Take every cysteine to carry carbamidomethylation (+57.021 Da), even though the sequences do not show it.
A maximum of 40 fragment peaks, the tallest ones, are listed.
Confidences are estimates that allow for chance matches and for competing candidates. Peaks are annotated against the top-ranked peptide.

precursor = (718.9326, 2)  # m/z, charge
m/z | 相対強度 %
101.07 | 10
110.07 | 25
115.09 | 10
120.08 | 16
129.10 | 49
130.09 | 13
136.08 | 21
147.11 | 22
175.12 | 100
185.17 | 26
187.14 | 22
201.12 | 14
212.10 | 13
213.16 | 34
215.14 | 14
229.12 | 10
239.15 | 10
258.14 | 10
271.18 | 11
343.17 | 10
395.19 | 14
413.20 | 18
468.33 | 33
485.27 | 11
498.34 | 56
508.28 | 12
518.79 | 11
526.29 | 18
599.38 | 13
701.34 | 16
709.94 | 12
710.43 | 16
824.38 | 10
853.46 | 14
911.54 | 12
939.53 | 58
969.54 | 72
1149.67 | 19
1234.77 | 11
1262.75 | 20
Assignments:
| m/z | ion |
|---|---|
| 175.12 | y1 |
| 498.34 | y4 |
| 969.54 | y9 |
| 485.27 | y9^2 |
| 213.16 | b2 |
| 468.33 | b4 |
| 939.53 | b9 |
| 518.79 | b10^2 |
| 1149.67 | b11 |
| 1262.75 | b12 |
| 271.18 | y2-NH3 |
| 185.17 | a2 |
| 911.54 | a9 |
Rank 1: VLVRPSGTEPIIR, 99%
Modifications: none | Molecular formula: C64H113N19O18 | Mass error: -0.3 ppm | Bond coverage: 6 of 12 | Stretches of unproven order: V1-L2, V3-R4, P5-E9

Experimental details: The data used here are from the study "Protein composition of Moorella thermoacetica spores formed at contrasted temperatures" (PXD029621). Species of origin: Moorella thermoacetica ATCC 39073. Sample conditions: strain: ATCC 39073; material: spores; treatment: sporulation at 55 °C; medium: meat liver agar; extract: total spore protein extract. Cleaved with trypsin. The spectra come from Exactive Plus, and fragmentation was by HCD.